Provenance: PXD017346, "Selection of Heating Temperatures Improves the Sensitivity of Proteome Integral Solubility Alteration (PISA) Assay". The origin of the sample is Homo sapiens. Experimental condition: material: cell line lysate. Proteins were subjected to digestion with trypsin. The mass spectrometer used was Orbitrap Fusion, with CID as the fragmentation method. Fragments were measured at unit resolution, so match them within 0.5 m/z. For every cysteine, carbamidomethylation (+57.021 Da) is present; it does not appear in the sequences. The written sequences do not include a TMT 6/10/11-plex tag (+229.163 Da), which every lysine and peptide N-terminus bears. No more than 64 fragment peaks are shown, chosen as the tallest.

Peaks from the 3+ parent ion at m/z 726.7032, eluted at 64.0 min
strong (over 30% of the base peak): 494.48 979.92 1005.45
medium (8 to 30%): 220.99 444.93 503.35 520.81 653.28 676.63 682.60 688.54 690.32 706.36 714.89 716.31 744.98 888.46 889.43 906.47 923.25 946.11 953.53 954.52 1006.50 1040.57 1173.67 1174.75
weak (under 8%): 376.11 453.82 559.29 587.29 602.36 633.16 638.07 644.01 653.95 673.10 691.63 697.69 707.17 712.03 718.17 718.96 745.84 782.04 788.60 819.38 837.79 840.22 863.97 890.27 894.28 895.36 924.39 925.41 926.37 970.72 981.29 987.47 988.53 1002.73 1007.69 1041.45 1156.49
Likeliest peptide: DDVFLSVPCILGQNGISD 90%
Mods: only the fixed ones
Formula: C92[13C]4H153N22[15N]O32S
Mass error: +0.0 ppm
Explained intensity: 49%
Backbone bonds with an ion: 10 of 17
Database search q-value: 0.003
Protein: L-lactate dehydrogenase A chain (LDHA, P00338)
What each peak is: 220.99 = y2, 633.16 = y6, 690.32 = y7, 1173.67 = y11, 559.29 = b3, 706.36 = b4, 819.38 = b5, 906.47 = b6, 1005.45 = b7, 503.35 = b7(2+), 688.54 = b10(2+), 744.98 = b11(2+), 923.25 = b15(2+), 979.92 = b16(2+), 1156.49 = y11-17, 888.46 = b6-18, 987.47 = b7-18, 889.43 = b6-18 M+1, 1006.50 = b7 M+1, 1174.75 = y11 M+1